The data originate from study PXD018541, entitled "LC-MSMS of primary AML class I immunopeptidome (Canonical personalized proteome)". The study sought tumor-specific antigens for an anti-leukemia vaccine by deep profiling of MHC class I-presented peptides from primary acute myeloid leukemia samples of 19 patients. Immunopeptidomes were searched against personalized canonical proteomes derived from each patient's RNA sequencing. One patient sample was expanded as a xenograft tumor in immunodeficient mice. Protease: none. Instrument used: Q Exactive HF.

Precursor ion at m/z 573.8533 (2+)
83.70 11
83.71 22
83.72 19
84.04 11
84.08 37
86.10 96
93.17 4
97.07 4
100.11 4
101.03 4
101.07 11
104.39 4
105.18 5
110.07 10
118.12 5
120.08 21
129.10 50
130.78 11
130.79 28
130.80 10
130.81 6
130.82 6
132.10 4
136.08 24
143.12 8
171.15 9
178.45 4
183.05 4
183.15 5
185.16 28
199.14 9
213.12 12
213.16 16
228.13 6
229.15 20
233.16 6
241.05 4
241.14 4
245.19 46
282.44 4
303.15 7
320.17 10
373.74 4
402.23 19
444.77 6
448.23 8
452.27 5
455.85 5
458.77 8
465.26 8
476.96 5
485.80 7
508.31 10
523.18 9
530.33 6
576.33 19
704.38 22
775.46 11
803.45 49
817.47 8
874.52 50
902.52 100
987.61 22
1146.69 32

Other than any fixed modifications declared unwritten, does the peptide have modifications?
None.

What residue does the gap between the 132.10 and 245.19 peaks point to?
Subtraction gives 113.09, which matches the residue mass of leucine or isoleucine (L/I) (113.08).

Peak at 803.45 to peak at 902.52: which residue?
Taking the difference yields 99.07, in agreement with valine (V), residue mass 99.07.

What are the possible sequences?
{"YRQKQVVIL": 0.99}

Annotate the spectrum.
ion	m/z
imm Q-NH3	84.04
imm K-NH3	84.08
imm L/I	86.10
imm Q	101.07
y1+	132.10
imm Y	136.08
internal VV-CO	171.15
internal VI-CO	185.16
internal VV	199.14
internal VI	213.16
internal QV	228.13
y2+	245.19
b2-NH3+	303.15
b2+	320.17
b6++	402.23
b3+	448.23
b8++	508.31
b4+	576.33
b5+	704.38
a6+	775.46
b6+	803.45
a7+	874.52
b7+	902.52

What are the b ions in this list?
b2, b3, b4, b5, b6, b7 and b8.

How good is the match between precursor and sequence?
Calculation gives m/z 573.8533, hence an error of 0.0 ppm.

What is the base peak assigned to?
At m/z 902.52 the ion is b7+, which denotes the first 7 residues (YRQKQVV), charge 1+.